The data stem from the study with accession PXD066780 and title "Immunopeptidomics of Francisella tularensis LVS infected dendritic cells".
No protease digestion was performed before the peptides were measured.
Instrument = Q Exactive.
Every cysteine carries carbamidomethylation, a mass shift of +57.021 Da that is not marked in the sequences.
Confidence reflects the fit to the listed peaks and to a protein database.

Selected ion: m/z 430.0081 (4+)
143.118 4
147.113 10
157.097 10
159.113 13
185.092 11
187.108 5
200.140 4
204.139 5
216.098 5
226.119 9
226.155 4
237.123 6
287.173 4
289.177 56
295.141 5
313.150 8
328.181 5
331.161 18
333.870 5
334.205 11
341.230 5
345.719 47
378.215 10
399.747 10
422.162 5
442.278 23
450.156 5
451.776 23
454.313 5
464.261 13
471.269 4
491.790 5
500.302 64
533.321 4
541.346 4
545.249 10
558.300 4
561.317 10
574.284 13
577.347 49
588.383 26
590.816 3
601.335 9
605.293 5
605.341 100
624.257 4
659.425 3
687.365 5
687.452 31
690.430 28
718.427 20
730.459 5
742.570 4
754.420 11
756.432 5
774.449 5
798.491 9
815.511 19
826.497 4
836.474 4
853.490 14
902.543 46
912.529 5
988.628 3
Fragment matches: y1 at 147.113 | int PS-CO at 157.097 | int VS-CO at 159.113 | int PS at 185.092 | int VS at 187.108 | int SQ at 216.098 | int PSQ-H2O at 295.141 | int PSQ at 313.150 | y9 3+ at 333.870 | b3 at 341.230 | y7-NH3 2+ at 399.747 | b4 at 442.278 | y8 2+ at 451.776 | int QVSR at 471.269 | y9-NH3 2+ at 491.790 | y9 2+ at 500.302 | a5 at 577.347 | y5 at 588.383 | b5 at 605.341 | y6 at 687.452 | a6 at 690.430 | b6 at 718.427 | y7-NH3 at 798.491 | y7 at 815.511 | y8 at 902.543
Peptide call: LARTYLPSQVSRVVK
Assignment confidence: 99%
Mods: none
Chemical formula: C77H133N23O21
Calculated mass: 1716.0046 Da
Error: -0.8 ppm
Share of listed intensity explained: 61%
Protein match: Coatomer subunit beta' (Copb2, O55029)
Position in protein: 757-771
Organism: Mus musculus